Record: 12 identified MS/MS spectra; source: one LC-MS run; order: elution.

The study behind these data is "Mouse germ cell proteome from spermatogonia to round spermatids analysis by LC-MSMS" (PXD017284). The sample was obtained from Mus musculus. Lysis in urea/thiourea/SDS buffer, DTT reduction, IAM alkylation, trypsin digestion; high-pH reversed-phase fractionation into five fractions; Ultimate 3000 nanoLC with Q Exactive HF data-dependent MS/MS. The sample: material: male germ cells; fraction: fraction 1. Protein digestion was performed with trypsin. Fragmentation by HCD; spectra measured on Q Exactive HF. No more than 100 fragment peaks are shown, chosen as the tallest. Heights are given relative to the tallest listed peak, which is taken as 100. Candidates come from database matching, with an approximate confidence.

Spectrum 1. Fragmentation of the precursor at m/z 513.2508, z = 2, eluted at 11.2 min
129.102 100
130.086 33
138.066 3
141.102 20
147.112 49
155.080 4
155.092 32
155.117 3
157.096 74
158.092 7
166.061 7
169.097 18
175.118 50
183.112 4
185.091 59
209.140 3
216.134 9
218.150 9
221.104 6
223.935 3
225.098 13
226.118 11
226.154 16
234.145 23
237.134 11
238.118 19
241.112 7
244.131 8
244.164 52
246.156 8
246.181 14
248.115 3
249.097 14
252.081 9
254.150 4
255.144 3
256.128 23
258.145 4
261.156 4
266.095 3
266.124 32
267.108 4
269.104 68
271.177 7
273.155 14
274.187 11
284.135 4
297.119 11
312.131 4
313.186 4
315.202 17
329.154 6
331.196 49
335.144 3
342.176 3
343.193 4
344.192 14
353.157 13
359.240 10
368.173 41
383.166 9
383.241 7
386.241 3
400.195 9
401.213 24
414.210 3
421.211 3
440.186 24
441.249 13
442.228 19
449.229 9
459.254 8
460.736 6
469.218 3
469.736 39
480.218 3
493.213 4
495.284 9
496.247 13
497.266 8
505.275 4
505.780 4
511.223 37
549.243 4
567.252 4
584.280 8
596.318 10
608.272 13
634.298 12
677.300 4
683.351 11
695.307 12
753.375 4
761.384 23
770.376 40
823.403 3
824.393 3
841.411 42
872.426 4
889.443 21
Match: SPASSHQPSK [0.99]
Chemical formula: C42H68N14O16; Calculated monoisotopic mass: 1024.4938 Da; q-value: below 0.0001; Precursor neutral mass: 1024.487 Da; Order not fixed by the main ion series: none
Labelled peaks:
y1-H2O	129.102
y1-NH3	130.086
y1	147.112
a2	157.096
b2	185.091
y2-H2O	216.134
y2	234.145
b3-H2O	238.118
b3	256.128
int. SSH	312.131
y3-H2O	313.186
y3	331.196
int. SHQ-H2O	335.144
y6++	342.176
int. SHQ	353.157
int. ASSH	383.166
y8++	421.211
int. SSHQ	440.186
y4-H2O	441.249
y4-NH3	442.228
y4	459.254
y9-H2O++	460.736
y9++	469.736
int. PASSH	480.218
b6-H2O	549.243
b6	567.252
y5	596.318
b7-H2O	677.300
y6	683.351
b7	695.307
y7	770.376
y8-H2O	823.403
y8-NH3	824.393
y8	841.411

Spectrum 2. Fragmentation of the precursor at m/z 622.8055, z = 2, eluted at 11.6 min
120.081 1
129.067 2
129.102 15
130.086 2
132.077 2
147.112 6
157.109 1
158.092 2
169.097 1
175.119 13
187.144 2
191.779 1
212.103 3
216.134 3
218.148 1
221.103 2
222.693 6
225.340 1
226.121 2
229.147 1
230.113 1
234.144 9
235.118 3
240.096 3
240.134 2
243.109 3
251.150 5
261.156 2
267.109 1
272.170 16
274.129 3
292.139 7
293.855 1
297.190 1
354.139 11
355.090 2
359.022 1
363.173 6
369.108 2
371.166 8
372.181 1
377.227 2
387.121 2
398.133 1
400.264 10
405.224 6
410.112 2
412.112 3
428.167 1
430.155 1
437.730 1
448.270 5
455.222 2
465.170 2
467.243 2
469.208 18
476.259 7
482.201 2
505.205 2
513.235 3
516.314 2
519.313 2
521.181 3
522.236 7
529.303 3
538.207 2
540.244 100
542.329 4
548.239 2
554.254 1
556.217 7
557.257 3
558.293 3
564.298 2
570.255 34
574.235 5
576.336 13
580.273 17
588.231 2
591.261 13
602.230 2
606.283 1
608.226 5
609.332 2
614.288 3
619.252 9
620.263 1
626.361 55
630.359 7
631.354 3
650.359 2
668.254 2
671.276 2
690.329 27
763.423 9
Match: [Gln->pyro-Glu]-QQNQHPEKPR [0.99]
Chemical formula: C52H81N19O17; Calculated monoisotopic mass: 1243.6058 Da; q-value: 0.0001; Precursor neutral mass: 1243.596 Da; Order not fixed by the main ion series: Q1-Q2
Labelled peaks:
y1-H2O	157.109
y1-NH3	158.092
y1	175.119
a2	212.103
b2	240.096
y2	272.170
b3	354.139
int. QHP	363.173
int. QNQ	371.166
y3	400.264
y7-NH3++	437.730
b4-NH3	465.170
b4	482.201
y4	529.303
y9-H2O++	558.293
a5	591.261
b5-NH3	602.230
y5-NH3	609.332
p-NH3++	614.288
b5	619.252
y5	626.361
y6	763.423

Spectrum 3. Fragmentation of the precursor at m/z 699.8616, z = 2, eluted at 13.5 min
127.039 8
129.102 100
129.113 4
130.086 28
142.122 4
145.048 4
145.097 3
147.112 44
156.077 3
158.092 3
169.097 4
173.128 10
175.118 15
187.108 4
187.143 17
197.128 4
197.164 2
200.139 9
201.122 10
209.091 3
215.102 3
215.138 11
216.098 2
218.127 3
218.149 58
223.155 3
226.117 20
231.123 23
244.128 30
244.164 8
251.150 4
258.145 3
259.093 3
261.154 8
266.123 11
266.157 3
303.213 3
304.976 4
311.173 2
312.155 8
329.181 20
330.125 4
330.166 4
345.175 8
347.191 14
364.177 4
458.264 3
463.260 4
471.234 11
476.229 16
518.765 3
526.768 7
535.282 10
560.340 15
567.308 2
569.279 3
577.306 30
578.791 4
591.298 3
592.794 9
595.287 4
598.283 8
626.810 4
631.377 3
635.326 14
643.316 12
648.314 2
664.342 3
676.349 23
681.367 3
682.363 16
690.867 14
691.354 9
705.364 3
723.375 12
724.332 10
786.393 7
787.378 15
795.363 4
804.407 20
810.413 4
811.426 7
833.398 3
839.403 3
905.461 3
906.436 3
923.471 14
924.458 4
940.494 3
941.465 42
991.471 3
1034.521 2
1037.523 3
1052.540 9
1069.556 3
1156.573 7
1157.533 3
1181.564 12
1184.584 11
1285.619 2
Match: LTDKHQSIEEAK [0.99]
Chemical formula: C59H99N17O22; Calculated monoisotopic mass: 1397.7151 Da; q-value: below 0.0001; Precursor neutral mass: 1397.709 Da; Order not fixed by the main ion series: none
Labelled peaks:
y1-H2O	129.102
y1-NH3	130.086
y1	147.112
a2	187.143
b2-H2O	197.128
y2-H2O	200.139
y2-NH3	201.122
b2	215.138
int. QS	216.098
y2	218.149
int. DK	244.128
int. EE	259.093
int. HQ	266.123
b3-H2O	312.155
y3-H2O	329.181
b3	330.166
int. TDK	345.175
y3	347.191
b4	458.264
y8++	471.234
y4	476.229
b9++	526.768
y9++	535.282
b5-H2O	577.306
b10++	591.298
y10++	592.794
b11++	626.810
y11++	643.316
y6	676.349
p-H2O++	690.867
p-NH3++	691.354
b6-H2O	705.364
b6	723.375
y7-H2O	786.393
y7-NH3	787.378
y7	804.407
b7	810.413
y8-H2O	923.471
y8	941.465
b9-H2O	1034.521
b9	1052.540
y9	1069.556
b10	1181.564
y10	1184.584
y11	1285.619

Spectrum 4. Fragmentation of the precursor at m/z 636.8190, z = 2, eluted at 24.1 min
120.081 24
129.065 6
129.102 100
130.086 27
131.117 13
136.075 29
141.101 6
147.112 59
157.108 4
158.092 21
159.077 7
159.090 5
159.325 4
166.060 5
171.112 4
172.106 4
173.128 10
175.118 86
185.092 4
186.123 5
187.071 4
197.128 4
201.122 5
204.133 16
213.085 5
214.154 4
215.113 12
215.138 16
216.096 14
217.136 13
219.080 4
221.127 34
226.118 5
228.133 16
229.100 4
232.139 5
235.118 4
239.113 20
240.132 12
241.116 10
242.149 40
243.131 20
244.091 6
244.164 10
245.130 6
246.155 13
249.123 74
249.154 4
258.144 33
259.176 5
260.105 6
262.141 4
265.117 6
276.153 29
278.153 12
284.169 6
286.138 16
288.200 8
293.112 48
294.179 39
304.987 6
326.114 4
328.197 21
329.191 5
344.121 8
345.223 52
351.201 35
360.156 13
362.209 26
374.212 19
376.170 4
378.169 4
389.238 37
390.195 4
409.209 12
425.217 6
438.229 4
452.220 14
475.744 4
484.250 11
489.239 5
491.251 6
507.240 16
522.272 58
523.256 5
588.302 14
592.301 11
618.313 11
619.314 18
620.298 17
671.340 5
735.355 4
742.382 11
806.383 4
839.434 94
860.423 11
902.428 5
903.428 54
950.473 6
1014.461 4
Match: GAIQPAM[Oxidation]VDQAR [0.99]
Chemical formula: C52H89N17O18S; Calculated monoisotopic mass: 1271.6292 Da; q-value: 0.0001; Precursor neutral mass: 1271.623 Da; Order not fixed by the main ion series: G1-A2
Labelled peaks:
b2	129.065
y1-H2O	157.108
y1-NH3	158.092
y1	175.118
a3	214.154
b3	242.149
y2	246.155
y3	374.212
y8++	452.220
y4	489.239
y9-H2O++	507.240
y5	588.302
y6-CH4SO	671.340
y6	735.355
y7-CH4SO	742.382
y7	806.383
y8-CH4SO	839.434
y8	903.428
y9-NH3	1014.461

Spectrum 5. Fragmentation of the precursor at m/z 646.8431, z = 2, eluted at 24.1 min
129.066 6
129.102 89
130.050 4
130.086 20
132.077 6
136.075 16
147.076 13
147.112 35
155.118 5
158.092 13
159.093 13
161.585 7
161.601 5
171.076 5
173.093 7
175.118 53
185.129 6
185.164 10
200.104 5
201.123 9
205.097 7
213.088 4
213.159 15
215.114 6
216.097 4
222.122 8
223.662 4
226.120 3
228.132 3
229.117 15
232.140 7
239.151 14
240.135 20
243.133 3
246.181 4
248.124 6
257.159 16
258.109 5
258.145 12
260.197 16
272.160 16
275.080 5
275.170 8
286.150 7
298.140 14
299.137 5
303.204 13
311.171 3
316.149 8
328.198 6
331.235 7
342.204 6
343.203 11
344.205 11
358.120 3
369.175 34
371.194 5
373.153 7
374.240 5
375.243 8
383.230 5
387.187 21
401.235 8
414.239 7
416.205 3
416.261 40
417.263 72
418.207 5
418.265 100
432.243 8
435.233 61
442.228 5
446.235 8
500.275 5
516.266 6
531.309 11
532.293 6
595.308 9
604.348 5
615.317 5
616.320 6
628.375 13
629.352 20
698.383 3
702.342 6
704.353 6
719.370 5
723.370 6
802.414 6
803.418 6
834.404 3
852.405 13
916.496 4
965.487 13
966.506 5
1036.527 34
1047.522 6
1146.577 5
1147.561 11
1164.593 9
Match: KQALEQYEGVK [0.99]
Chemical formula: C57H93N15O19; Calculated monoisotopic mass: 1291.6772 Da; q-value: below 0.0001; Precursor neutral mass: 1291.672 Da; Order not fixed by the main ion series: none
Labelled peaks:
y1-H2O	129.102
y1-NH3	130.086
imm. Y	136.075
y1	147.112
b2-H2O	239.151
b2-NH3	240.135
y2	246.181
b2	257.159
y3	303.204
b3-NH3	311.171
b3	328.198
int. LEQ	371.194
y4-H2O	414.239
y4	432.243
int. QALE	442.228
y5	595.308
b6	698.383
y6	723.370
y7-H2O	834.404
y7	852.405
y8	965.487
y9	1036.527
b9	1047.522
b10	1146.577
y10-NH3	1147.561
y10	1164.593

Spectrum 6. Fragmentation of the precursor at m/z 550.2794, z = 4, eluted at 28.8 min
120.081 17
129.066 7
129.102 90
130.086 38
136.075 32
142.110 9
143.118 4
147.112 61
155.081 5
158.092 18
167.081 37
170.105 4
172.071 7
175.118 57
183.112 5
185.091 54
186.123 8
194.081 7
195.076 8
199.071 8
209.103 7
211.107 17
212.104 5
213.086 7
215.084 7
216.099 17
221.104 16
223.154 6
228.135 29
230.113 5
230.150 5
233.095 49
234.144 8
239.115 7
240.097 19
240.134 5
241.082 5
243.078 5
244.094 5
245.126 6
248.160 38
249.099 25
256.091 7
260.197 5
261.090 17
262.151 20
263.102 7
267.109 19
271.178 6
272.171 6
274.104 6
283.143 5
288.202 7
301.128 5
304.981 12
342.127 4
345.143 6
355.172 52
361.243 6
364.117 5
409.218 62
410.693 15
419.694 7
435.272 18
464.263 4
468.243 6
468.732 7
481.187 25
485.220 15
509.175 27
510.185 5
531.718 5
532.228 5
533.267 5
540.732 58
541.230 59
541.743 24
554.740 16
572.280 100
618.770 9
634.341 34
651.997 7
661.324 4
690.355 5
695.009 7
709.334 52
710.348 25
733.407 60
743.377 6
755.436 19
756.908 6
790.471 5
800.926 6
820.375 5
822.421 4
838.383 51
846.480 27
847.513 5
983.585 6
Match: VQQENSGKGDTAHIVGSELTK [0.90]
Chemical formula: C91H152N28O35; Calculated monoisotopic mass: 2197.0975 Da; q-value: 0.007; Precursor neutral mass: 2197.088 Da; Order not fixed by the main ion series: V1-Q2, Q3-S6, G7-H13, G16-E18
Labelled peaks:
y1-H2O	129.102
y1-NH3	130.086
y1	147.112
b2-NH3	211.107
b2	228.135
y2-H2O	230.150
y2	248.160
y3	361.243
y6	634.341
y7	733.407
y15++	756.908
y8	846.480

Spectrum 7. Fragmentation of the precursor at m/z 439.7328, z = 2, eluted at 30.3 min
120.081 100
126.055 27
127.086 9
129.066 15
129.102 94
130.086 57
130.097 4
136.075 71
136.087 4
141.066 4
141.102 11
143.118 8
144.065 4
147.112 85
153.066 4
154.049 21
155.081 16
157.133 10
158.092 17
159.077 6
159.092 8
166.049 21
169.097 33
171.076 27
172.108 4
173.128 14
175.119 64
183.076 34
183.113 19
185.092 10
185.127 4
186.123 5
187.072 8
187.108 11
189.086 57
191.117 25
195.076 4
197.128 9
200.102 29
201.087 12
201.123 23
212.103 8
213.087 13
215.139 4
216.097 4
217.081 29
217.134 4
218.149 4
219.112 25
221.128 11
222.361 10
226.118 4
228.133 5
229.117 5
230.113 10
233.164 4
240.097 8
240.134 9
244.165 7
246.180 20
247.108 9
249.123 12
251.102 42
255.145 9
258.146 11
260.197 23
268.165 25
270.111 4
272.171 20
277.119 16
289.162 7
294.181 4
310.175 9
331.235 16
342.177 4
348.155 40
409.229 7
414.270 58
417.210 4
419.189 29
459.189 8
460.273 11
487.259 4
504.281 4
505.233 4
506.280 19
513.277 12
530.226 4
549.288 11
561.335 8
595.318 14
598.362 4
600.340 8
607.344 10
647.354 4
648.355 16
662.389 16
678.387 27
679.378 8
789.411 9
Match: SETFPAVK [0.98]
Chemical formula: C40H63N9O13; Calculated monoisotopic mass: 877.4545 Da; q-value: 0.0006; Precursor neutral mass: 877.451 Da; Order not fixed by the main ion series: S1-E2, P5-A6
Labelled peaks:
imm. F	120.081
y1-H2O	129.102
y1-NH3	130.086
y1	147.112
a2	189.086
b2	217.081
y2	246.180
int. PAV	268.165
y4	414.270
int. TFPA	417.210
y5	561.335
y6	662.389

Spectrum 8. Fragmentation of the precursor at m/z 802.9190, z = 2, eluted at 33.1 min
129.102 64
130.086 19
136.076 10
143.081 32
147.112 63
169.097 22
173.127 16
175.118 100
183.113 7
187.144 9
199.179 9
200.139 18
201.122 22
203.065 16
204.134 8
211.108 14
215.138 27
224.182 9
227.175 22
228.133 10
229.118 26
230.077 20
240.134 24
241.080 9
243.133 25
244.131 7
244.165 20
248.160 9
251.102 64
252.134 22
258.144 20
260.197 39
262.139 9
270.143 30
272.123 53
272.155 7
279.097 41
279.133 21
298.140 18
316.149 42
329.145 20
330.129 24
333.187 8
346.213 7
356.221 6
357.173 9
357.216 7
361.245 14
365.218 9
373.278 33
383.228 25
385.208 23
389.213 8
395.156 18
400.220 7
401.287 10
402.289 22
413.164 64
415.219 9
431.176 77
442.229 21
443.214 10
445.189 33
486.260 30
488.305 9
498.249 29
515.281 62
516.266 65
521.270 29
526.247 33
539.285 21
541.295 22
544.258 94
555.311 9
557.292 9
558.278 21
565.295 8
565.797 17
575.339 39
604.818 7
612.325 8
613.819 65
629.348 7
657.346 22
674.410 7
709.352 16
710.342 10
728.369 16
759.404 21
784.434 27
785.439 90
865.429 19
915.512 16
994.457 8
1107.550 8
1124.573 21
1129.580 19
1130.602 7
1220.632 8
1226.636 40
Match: AAEILLEHGANPNQK [0.90]
Chemical formula: C69H113N21O23; Calculated monoisotopic mass: 1603.8318 Da; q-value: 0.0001; Precursor neutral mass: 1603.823 Da; Order not fixed by the main ion series: G9-N11, N13-Q14
Labelled peaks:
y1-H2O	129.102
y1-NH3	130.086
b2	143.081
y1	147.112
a3	244.131
y2-NH3	258.144
b3	272.123
b4	385.208
y3	389.213
y4	486.260
y7	728.369
y8	865.429
y9	994.457
y10	1107.550
y11	1220.632

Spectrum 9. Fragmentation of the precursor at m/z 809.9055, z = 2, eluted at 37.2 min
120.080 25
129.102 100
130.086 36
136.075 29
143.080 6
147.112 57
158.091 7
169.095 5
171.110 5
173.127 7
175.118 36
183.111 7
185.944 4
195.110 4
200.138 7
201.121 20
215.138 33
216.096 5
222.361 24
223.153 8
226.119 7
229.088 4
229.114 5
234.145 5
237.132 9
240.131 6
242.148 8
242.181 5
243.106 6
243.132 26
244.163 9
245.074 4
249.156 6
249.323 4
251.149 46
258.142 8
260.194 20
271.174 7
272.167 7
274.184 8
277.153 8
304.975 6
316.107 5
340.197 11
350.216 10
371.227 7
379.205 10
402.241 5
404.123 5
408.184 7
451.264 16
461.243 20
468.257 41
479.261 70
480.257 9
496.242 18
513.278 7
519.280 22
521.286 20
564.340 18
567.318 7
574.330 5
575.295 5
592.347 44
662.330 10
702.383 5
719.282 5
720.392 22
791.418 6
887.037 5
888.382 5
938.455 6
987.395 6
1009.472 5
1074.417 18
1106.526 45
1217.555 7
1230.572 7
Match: KAANQPEAFSADELK [0.99]
Chemical formula: C70H111N19O25; Calculated monoisotopic mass: 1617.7999 Da; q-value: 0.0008; Precursor neutral mass: 1617.796 Da; Order not fixed by the main ion series: K1-A2, N4-Q5, E7-F9, A11-D12
Labelled peaks:
imm. F	120.080
y1-H2O	129.102
y1-NH3	130.086
y1	147.112
b2-NH3	183.111
b2	200.138
y2	260.194
b3	271.174
y3-H2O	371.227
b5-NH3	496.242
b5	513.278
y5	575.295
y6	662.330
y9	1009.472
y10	1106.526
y11-NH3	1217.555
b12	1230.572

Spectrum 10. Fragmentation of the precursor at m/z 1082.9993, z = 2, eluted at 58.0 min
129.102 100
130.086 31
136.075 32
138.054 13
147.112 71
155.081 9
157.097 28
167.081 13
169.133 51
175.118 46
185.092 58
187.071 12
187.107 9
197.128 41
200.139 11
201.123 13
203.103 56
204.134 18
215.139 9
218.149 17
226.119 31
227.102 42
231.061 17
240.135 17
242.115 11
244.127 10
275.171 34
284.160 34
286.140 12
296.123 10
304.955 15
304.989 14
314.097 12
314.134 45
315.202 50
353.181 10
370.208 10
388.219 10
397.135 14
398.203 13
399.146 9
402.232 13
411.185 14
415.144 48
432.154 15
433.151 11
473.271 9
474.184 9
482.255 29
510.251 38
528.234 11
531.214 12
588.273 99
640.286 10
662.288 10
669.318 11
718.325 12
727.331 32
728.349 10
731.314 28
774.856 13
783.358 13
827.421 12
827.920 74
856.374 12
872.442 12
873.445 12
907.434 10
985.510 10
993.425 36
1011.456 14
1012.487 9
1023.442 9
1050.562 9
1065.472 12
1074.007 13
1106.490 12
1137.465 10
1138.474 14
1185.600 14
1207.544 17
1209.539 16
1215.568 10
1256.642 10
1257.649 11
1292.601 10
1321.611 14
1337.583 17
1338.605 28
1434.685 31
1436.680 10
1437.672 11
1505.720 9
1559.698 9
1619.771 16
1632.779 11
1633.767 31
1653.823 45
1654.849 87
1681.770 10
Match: DDTTLNALNTLHESSYDAGK [0.99]
Chemical formula: C90H141N25O37; Calculated monoisotopic mass: 2163.9920 Da; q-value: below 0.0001; Precursor neutral mass: 2163.984 Da; Order not fixed by the main ion series: S15-D17
Labelled peaks:
y1-H2O	129.102
y1-NH3	130.086
imm. Y	136.075
y1	147.112
y2-NH3	187.107
y2	204.134
b2	231.061
y3	275.171
b3-H2O	314.097
b4-H2O	415.144
b4	433.151
b5-H2O	528.234
y6	640.286
y7	727.331
b7	731.314
y8	856.374
y9	993.425
p-H2O++	1074.007
y10	1106.490
y11	1207.544
b12-NH3	1292.601
y12	1321.611
y13	1434.685
y14	1505.720
y15	1619.771

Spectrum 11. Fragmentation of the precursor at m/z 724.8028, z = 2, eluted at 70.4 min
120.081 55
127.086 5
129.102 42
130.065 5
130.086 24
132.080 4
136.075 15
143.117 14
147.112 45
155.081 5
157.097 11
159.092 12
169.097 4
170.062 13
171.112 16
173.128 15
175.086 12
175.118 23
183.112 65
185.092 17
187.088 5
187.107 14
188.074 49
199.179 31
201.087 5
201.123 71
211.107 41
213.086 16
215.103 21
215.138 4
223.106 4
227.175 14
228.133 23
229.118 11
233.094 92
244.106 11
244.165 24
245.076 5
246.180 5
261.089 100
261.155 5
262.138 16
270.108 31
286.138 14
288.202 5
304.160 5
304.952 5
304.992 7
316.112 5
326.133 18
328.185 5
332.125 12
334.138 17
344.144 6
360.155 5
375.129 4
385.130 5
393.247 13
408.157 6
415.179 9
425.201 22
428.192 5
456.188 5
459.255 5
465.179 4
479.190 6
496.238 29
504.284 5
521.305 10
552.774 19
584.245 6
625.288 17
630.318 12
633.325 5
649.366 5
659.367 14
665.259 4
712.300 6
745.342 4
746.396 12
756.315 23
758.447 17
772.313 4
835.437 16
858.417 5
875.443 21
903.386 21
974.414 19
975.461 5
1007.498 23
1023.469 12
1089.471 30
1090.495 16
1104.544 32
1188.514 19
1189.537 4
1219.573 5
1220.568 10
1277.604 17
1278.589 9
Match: MEVDAFMEAYDK [0.99]
Chemical formula: C63H93N13O22S2; Calculated monoisotopic mass: 1447.6000 Da; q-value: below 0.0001; Precursor neutral mass: 1447.591 Da; Order not fixed by the main ion series: M1-E2
Labelled peaks:
imm. F	120.081
y1-H2O	129.102
y1-NH3	130.086
imm. Y	136.075
y1	147.112
a2	233.094
b2	261.089
y2	262.138
int. VDA	286.138
int. MEA	332.125
int. DAF	334.138
b3	360.155
int. FME	408.157
int. EVDA	415.179
y3	425.201
int. DAFM	465.179
int. AFME	479.190
y4	496.238
y5	625.288
y6	756.315
y7	903.386
y8	974.414
y10	1188.514
Further peaks fit a co-eluting peptide: EVDPGDWQQFVK/2 at m/z 724.34, with b2 229.118, y2 246.180, b3 344.144, y3 393.247, y4 521.305, y5 649.366, y6 835.437, y9 1104.544, y10 1219.573

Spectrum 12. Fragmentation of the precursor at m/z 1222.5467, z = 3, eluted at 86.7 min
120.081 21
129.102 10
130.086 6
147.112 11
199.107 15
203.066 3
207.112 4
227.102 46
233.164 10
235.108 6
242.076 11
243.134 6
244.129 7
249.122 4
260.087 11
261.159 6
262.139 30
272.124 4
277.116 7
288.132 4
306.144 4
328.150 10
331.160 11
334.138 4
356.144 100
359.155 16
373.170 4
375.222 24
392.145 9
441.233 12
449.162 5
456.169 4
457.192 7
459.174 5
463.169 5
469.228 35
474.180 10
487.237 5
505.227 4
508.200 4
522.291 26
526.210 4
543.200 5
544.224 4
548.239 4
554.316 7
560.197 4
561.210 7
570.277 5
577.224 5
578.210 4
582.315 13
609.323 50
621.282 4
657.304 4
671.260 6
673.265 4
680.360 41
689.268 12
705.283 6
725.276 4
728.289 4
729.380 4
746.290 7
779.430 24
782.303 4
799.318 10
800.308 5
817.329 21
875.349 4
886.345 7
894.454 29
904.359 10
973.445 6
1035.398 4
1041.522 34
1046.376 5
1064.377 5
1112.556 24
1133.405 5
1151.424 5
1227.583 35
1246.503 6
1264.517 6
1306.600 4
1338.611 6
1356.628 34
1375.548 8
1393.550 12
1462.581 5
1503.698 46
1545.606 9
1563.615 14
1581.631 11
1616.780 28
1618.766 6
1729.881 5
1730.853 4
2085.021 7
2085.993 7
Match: DSGVDSQGASC[Carbamidomethyl]SLESTPEEILFEDAFDVASFLDK [0.99]
Chemical formula: C157H237N37O62S; Calculated monoisotopic mass: 3664.6250 Da; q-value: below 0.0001; Precursor neutral mass: 3664.618 Da; Order not fixed by the main ion series: D1-S2, C11-S12, S15-T16, P17-I20
Labelled peaks:
imm. F	120.081
y1-H2O	129.102
y1-NH3	130.086
y1	147.112
int. TP	199.107
b2	203.066
int. SF-CO	207.112
int. PE	227.102
int. LF-CO	233.164
int. SF	235.108
b3-H2O	242.076
int. LE	243.134
y2-H2O	244.129
int. FE-CO	249.122
b3	260.087
int. LF	261.159
y2	262.139
int. GVD	272.124
int. FE	277.116
int. ASF-H2O	288.132
int. ASF	306.144
int. TPE	328.150
a4	331.160
int. DAF	334.138
int. PEE	356.144
b4	359.155
int. DVAS	373.170
y3	375.222
int. FED	392.145
int. DAFD	449.162
b5-H2O	456.169
int. TPEE	457.192
int. PEEI	469.228
b5	474.180
int. LFED	505.227
y4	522.291
b6-H2O	543.200
b6	561.210
int. PEEIL	582.315
y5	609.323
b7-H2O	671.260
y6	680.360
b7	689.268
b8-H2O	728.289
int. PEEILF	729.380
b8	746.290
y7	779.430
b9-H2O	799.318
b9-NH3	800.308
b9	817.329
b10-H2O	886.345
y8	894.454
b10	904.359
y9	1041.522
b11-H2O	1046.376
y10	1112.556
b12-H2O	1133.405
b12	1151.424
y11	1227.583
b13-H2O	1246.503
b13	1264.517
y12-H2O	1338.611
y12	1356.628
b14-H2O	1375.548
b14	1393.550
b15-H2O	1462.581
y13	1503.698
b16-H2O	1563.615
b16	1581.631
y14	1616.780